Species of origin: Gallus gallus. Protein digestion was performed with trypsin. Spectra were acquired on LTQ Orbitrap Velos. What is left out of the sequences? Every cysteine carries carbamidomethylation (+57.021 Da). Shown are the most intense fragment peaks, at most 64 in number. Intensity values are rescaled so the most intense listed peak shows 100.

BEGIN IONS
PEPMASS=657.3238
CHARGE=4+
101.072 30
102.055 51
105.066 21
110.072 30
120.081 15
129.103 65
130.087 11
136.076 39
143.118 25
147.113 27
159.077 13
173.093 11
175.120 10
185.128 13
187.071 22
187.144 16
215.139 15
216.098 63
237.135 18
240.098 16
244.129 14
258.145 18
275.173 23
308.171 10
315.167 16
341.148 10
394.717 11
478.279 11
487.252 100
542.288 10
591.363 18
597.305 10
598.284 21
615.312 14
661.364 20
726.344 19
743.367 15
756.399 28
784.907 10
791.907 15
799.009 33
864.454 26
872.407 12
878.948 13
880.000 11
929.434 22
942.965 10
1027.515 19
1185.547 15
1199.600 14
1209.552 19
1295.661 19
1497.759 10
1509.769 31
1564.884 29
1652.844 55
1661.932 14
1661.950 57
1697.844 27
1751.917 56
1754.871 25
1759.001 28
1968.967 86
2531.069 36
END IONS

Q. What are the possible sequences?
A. LGHGLLSGEYSKPASAEGEQQPDQK (0.99)

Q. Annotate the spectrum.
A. 101.072 is imm Q, 102.055 is imm E, 110.072 is imm H, 129.103 is y1-18, 130.087 is y1-17, 136.076 is imm Y, 143.118 is a2, 147.113 is y1, 244.129 is y4^2, 258.145 is y2-17, 275.173 is y2, 308.171 is b3, 341.148 is QPD internal, 478.279 is b5, 487.252 is y4, 591.363 is b6, 597.305 is y5-18, 598.284 is y5-17, 615.312 is y5, 726.344 is y6-17, 743.367 is y6, 784.907 is b16^2, 864.454 is b9, 872.407 is y7, 929.434 is y8, 1027.515 is b10, 1497.759 is b15, 1697.844 is b17, 1754.871 is b18

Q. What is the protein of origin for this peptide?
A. Ubiquitin carboxyl-terminal hydrolase (USP5, A0A8V0ZUX9), residues 379 to 403.

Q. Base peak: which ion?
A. The ion y4 gives the peak at m/z 487.252; it corresponds to the last 4 residues (PDQK), charge 1+.

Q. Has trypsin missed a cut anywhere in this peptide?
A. None present.